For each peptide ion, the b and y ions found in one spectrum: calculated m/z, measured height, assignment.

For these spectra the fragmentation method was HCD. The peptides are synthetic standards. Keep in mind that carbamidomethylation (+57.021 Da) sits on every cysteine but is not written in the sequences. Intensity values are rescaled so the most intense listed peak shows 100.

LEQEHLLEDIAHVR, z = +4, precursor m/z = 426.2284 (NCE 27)
175.119:15.32 = y1
206.127:41.97 = y3^2
241.645:19.23 = y4^2
243.134:23.57 = b2
274.187:17.43 = y2
298.187:23.01 = y5^2
355.701:10.53 = y6^2
401.560:13.79 = y10^3
411.246:62.89 = y3
420.222:7.57 = y7^2
444.574:6.35 = y11^3
476.764:14.34 = y8^2
482.283:100.00 = y4
530.274:18.49 = y13^3
533.306:13.85 = y9^2
595.367:15.93 = y5
601.836:21.58 = y10^2
666.357:7.51 = y11^2
710.394:20.80 = y6
750.378:8.31 = b6
839.437:17.87 = y7
952.521:8.24 = y8
1107.532:7.83 = b9

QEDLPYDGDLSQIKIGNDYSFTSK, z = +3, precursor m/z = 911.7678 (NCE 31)
147.113:8.80 = y1
234.145:7.60 = y2
258.108:9.38 = b2
335.193:13.09 = y3
373.135:31.27 = b3
482.261:11.65 = y4
486.219:6.63 = b4
569.293:10.68 = y5
732.356:17.04 = y6
794.404:5.25 = y14^2
850.946:9.69 = y15^2
908.460:10.97 = y16^2
936.971:17.42 = y17^2
994.484:28.10 = y18^2
1018.448:36.28 = y9
1076.016:14.93 = y19^2
1124.542:100.00 = y20^2
1131.532:23.58 = y10
1181.084:7.55 = y21^2
1259.627:21.36 = y11
1372.711:9.24 = y12

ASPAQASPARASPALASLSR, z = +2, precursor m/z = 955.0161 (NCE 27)
175.119:100.00 = y1
455.225:35.77 = b5
462.267:20.17 = y4
526.262:20.00 = b6
533.304:24.30 = y5
613.294:52.54 = b7
688.868:30.35 = b15^2
692.389:26.76 = y14^2
727.907:23.46 = y15^2
814.478:47.78 = y8
867.960:81.93 = b19^2
875.982:44.09 = y18^2
901.510:23.51 = y9
937.485:46.22 = b10
972.547:72.07 = y10
1095.554:29.37 = b12
1376.728:36.79 = b15
1534.797:22.16 = b17
1734.913:73.88 = b19

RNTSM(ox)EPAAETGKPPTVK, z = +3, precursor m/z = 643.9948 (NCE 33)
147.113:20.23 = y1
246.181:5.03 = y2
347.229:3.33 = y3
363.729:2.26 = y7^2
368.158:20.70 = b6^2
372.199:4.38 = b3
414.253:7.94 = y8^2
416.685:22.36 = b7^2
444.282:6.84 = y4
452.203:12.46 = b8^2
459.231:8.76 = b4
478.774:4.26 = y9^2
487.722:5.42 = b9^2
514.293:7.66 = y10^2
541.334:100.00 = y5
549.811:2.64 = y11^2
598.338:12.07 = y12^2
602.767:2.81 = b11^2
606.266:22.03 = b5
669.429:7.08 = y6
726.451:24.45 = y7
735.309:80.42 = b6
743.851:4.40 = b14^2
827.499:29.22 = y8
842.902:2.40 = b16^2
903.399:23.17 = b8
956.541:19.43 = y9
974.436:13.67 = b9
1027.578:19.02 = y10
1098.615:8.89 = y11
1103.479:8.27 = b10
1195.668:5.24 = y12
1389.643:2.56 = b13

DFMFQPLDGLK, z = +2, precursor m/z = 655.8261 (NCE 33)
147.113:6.37 = y1
260.197:1.62 = y2
263.103:94.73 = b2
317.218:20.36 = y3
321.695:0.59 = y6^2
385.724:0.18 = y7^2
394.143:28.25 = b3
432.245:11.74 = y4
459.258:0.72 = y8^2
524.778:0.34 = y9^2
541.212:3.26 = b4
545.329:4.17 = y5
642.382:100.00 = y6
669.270:0.58 = b5
770.441:12.82 = y7
917.509:36.62 = y8
1048.550:16.05 = y9

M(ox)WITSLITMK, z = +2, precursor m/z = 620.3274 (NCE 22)
147.113:4.18 = y1
278.153:4.99 = y2
334.122:61.87 = b2
379.201:18.05 = y3
447.206:58.35 = b3
492.285:6.65 = y4
546.810:0.97 = y9^2
548.254:7.43 = b4
605.369:6.29 = y5
635.286:1.14 = b5
692.401:21.39 = y6
748.370:1.36 = b6
793.449:100.00 = y7
861.454:6.05 = b7
906.533:88.57 = y8
962.502:1.57 = b8
1092.612:9.00 = y9

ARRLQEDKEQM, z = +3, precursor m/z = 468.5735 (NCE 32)
150.058:12.29 = y1
278.117:2.16 = y2
313.198:1.83 = b5^2
377.720:3.04 = b6^2
435.233:100.00 = b7^2
499.281:22.31 = b8^2
563.802:14.86 = b9^2
588.788:3.59 = y9^2
627.831:6.85 = b10^2

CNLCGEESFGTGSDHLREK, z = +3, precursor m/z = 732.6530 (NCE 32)
147.113:9.13 = y1
275.081:100.00 = b2
341.703:7.98 = y5^2
388.165:67.38 = b3
545.341:9.25 = y4
550.278:24.96 = y10^2
667.328:29.32 = y12^2
682.399:31.45 = y5
731.850:25.66 = y13^2
824.882:96.58 = y15^2
884.458:5.78 = y7
904.897:83.01 = y16^2
941.480:20.20 = y8
961.439:53.17 = y17^2
1042.528:11.32 = y9
1099.549:21.46 = y10
1333.650:8.30 = y12